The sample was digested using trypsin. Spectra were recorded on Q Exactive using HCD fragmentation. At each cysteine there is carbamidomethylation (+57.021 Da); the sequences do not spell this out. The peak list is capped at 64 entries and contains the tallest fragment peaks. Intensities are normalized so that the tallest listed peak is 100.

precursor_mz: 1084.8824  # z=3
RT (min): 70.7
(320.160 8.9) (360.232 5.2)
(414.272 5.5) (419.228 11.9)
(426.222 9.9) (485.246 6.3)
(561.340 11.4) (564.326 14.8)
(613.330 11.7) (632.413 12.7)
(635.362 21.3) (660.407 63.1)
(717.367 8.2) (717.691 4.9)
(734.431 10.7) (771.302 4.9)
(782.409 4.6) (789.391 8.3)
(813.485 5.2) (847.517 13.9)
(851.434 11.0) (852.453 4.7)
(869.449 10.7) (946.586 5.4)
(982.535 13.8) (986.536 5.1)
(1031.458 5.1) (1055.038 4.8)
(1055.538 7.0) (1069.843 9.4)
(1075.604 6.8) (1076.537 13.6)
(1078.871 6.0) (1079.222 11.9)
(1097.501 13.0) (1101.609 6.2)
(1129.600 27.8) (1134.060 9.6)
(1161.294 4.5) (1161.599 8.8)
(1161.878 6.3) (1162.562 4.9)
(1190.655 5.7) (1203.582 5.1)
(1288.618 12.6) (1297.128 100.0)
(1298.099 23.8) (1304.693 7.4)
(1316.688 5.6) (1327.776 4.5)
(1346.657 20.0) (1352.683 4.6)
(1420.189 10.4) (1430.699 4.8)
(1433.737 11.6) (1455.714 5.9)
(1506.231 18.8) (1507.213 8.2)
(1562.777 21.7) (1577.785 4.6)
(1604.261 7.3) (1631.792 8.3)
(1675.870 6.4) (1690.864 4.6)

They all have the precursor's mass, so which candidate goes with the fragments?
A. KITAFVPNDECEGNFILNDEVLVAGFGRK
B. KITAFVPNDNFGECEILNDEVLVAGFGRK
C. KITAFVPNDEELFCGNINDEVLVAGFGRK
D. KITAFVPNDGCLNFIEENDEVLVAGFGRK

Best fit: D
Per candidate, the matched b and y ions number 20 for A, 21 for B, 20 for C and 27 for D.

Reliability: 99%
Fragment matches: [(360.232, "y3 +GRK"), (564.326, "y5 +GF"), (635.362, "y6 +A"), (734.431, "y7 +V"), (847.517, "y8 +L"), (946.586, "y9 +V"), (1190.655, "y11 +DE"), (1304.693, "y12 +N"), (1433.737, "y13 +E"), (717.367, "y13²⁺"), (1562.777, "y14 +E"), (1675.870, "y15 +I"), (1134.060, "y20²⁺"), (1297.128, "y23²⁺ +PND"), (1346.657, "y24²⁺ +V"), (1420.189, "y25²⁺ +F"), (1455.714, "y26²⁺ +A"), (1506.231, "y27²⁺ +T"), (414.272, "b4"), (561.340, "b5 +F"), (660.407, "b6 +V"), (986.536, "b9 +PND"), (1203.582, "b11 +GC"), (1430.699, "b13 +LN"), (1577.785, "b14 +F"), (789.391, "b14²⁺"), (1690.864, "b15 +I"), (1288.618, "y23-NH3²⁺"), (632.413, "a6"), (1078.871, "prec-H2O³⁺"), (1079.222, "prec-NH3³⁺"), (320.160, "int. TAF"), (419.228, "int. TAFV")]